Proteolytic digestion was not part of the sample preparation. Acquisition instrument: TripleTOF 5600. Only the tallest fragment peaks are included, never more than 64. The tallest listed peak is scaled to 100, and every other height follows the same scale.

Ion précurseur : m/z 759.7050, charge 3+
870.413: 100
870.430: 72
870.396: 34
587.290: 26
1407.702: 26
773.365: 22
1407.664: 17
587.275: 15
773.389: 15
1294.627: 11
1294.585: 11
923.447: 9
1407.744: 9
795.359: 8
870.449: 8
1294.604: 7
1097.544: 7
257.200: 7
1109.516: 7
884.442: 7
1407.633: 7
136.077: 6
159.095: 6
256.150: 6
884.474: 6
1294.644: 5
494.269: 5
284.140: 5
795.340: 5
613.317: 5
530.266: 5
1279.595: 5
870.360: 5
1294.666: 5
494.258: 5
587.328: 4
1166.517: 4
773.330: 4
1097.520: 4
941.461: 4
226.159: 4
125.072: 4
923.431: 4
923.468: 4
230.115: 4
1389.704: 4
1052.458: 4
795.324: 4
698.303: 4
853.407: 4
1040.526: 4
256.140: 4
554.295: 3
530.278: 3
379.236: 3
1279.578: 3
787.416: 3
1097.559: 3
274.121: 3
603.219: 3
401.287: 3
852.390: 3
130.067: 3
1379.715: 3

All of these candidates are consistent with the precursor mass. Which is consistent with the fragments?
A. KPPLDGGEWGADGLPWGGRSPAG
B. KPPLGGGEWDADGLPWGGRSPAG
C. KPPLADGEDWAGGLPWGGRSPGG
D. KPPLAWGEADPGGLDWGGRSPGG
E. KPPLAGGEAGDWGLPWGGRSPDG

Answer: C
Ion matches (b and y): 2 for A, 2 for B, 12 for C, 6 for D and 1 for E.

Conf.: confident, 99%
Peak identities: b2 = 226.159; y3 = 230.115; int PPLA = 379.236; int PPLAD = 494.258; y6 = 530.266; y7 = 587.290; y8 = 773.365; y9-NH3 = 853.407; y9 = 870.430; b9 = 923.447; y11 = 1040.526; y12 = 1097.544; b10 = 1109.516; b13 = 1294.604; b14-H2O = 1389.704; b14 = 1407.702